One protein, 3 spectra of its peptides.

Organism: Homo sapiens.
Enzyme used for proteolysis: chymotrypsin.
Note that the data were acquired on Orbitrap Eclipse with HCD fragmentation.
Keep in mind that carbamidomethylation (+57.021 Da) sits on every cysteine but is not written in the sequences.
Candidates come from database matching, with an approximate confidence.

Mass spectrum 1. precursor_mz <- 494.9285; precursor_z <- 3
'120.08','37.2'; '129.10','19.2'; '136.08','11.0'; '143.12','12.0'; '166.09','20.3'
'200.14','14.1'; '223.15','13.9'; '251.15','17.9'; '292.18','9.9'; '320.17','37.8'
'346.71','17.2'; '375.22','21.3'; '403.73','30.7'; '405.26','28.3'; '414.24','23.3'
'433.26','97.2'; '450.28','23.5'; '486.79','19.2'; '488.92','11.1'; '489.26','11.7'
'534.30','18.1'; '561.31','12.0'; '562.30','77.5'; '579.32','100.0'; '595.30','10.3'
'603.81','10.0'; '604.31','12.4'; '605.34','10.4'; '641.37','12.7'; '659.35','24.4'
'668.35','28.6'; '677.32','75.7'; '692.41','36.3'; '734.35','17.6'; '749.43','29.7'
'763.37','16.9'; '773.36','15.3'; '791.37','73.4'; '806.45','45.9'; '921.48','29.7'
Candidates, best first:
1) RYLEDGGLERKF - very strong, 99%
What each peak is: 166.09 [y1]; 450.28 [y3]; 579.32 [y4]; 692.41 [y5]; 346.71 [y5++]; 749.43 [y6]; 375.22 [y6++]; 806.45 [y7]; 403.73 [y7++]; 921.48 [y8]; 320.17 [b2]; 433.26 [b3]; 562.30 [b4]; 677.32 [b5]; 734.35 [b6]; 791.37 [b7]; 595.30 [b10++]; 659.35 [b11++]; 561.31 [y4-H2O]; 773.36 [b7-H2O]; 292.18 [a2]; 405.26 [a3]; 534.30 [a4]; 763.37 [a7]; 488.92 [precursor-H2O+++]; 489.26 [precursor-NH3+++]; 414.24 [ERK internal]; 120.08 [imm(F)]; 136.08 [imm(Y)]

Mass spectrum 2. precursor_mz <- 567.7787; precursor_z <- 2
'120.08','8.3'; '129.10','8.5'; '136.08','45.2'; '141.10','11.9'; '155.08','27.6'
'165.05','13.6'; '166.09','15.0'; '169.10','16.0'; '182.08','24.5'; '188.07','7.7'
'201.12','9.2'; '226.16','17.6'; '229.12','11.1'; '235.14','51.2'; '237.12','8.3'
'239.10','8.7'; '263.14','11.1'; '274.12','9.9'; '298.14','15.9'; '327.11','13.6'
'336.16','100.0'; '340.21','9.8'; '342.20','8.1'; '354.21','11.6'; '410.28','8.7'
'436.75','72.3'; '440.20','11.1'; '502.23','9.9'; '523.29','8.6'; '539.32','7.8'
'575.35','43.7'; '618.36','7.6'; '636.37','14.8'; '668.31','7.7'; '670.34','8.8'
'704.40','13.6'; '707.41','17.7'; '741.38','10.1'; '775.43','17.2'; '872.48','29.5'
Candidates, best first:
1) EVICPSIPGY - very strong, 99%
What each peak is: 182.08 [y1]; 239.10 [y2]; 336.16 [y3]; 229.12 [b2]; 342.20 [b3]; 502.23 [b4]; 668.31 [b6-H2O]; 201.12 [a2]; 136.08 [imm(Y)]

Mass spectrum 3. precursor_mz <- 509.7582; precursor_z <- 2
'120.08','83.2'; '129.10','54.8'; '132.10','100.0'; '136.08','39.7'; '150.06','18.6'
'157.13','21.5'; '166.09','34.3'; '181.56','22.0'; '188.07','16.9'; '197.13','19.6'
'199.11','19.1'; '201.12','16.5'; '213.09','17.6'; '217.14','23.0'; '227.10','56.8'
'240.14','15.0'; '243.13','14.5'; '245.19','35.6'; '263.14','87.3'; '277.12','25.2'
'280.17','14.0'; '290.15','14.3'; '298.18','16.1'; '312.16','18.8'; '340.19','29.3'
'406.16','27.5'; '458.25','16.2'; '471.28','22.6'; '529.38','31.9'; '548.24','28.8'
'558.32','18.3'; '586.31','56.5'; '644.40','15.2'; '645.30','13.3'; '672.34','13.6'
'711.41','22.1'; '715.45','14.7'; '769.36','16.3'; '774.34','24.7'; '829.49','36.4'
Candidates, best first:
1) AAFEEPELL - very strong, 99%
What each peak is: 132.10 [y1]; 245.19 [y2]; 471.28 [y4]; 290.15 [b3]; 548.24 [b5]; 645.30 [b6]; 774.34 [b7]; 340.19 [PEL internal]; 406.16 [FEE internal]; 120.08 [imm(F)]

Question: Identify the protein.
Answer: Epoxide hydrolase 1 (EPHX1, P07099).

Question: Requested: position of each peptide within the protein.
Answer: EVICPSIPGY (179-188), RYLEDGGLERKF (338-349), AAFEEPELL (433-441).

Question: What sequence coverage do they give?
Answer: A total of 31 of 455 residues (7%).